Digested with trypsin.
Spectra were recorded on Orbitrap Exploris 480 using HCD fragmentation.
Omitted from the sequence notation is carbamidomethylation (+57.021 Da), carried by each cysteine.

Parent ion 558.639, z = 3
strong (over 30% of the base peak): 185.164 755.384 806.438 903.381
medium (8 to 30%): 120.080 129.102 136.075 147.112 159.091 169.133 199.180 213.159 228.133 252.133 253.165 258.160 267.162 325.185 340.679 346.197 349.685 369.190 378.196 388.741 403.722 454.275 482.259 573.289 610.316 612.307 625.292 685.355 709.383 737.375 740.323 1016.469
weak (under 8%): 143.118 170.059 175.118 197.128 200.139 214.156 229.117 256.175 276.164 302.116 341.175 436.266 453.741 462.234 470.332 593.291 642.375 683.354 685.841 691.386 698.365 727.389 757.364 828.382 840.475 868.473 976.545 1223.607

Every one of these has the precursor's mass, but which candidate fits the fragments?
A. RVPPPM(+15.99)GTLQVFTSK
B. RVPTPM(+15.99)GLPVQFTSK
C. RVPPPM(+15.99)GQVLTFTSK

B = RVPTPM(+15.99)GLPVQFTSK.

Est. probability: 0.99
Assigned peaks:
806.44  y7
755.38  b7
454.28  b4
369.19  b7-H2O++
340.68  b6-H2O++
403.72  y7++
267.16  b5-H2O++
378.20  b7++
325.19  int. PVQ
169.13  int. VP-CO
737.38  b7-H2O
129.10  y1-H2O
610.32  y5
147.11  y1
228.13  int. VQ
709.38  y6
120.08  b2-NH3++
482.26  y4
349.69  b6++
341.18  b6-NH3++
976.55  y9
691.39  b7-CH4SO
868.47  b8
436.27  b4-H2O
302.12  int. PM(+15.99)G
197.13  int. VP
840.48  a8
256.18  b2
593.29  y5-NH3
276.16  b5++
200.14  int. VQ-CO
727.39  a7
698.37  b6